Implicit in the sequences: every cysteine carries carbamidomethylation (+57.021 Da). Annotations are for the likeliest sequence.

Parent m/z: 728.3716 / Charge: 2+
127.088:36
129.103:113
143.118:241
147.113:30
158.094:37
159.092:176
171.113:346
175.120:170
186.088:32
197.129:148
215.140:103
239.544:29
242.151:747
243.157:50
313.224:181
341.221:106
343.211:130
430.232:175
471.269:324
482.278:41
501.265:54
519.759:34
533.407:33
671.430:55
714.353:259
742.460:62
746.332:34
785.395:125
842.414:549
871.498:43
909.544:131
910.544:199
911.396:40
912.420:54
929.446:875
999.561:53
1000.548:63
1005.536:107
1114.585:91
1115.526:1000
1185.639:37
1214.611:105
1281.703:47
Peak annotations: y1 at 175.120; y3 at 343.211; y4 at 471.269; y7 at 714.353; y8 at 785.395; y9 at 842.414; y10 at 929.446; y11 at 1115.526; y12 at 1214.611; b2 at 171.113; b3 at 242.151; b4 at 341.221; y1-NH3 at 158.094; y10-NH3 at 912.420; a2 at 143.118; a4 at 313.224; internal GAG at 186.088; W immonium at 159.092
Likeliest peptide: GLAVWSGAGADQPAR
Estimated probability: 99%
Mass error: +1.4 ppm | Bond coverage: 10 of 14 | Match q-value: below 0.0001 | Protein: Heat-inducible transcription repressor HrcA (hrcA, Q57FK4) | Residues: 249-263 | Taxon: Brucella abortus | Order not fixed by the main ion series: G1-L2, G9-D11, P13-A14

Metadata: This sample is of Brucella abortus origin. Digestion protease: trypsin. Note that the instrument was Q Exactive.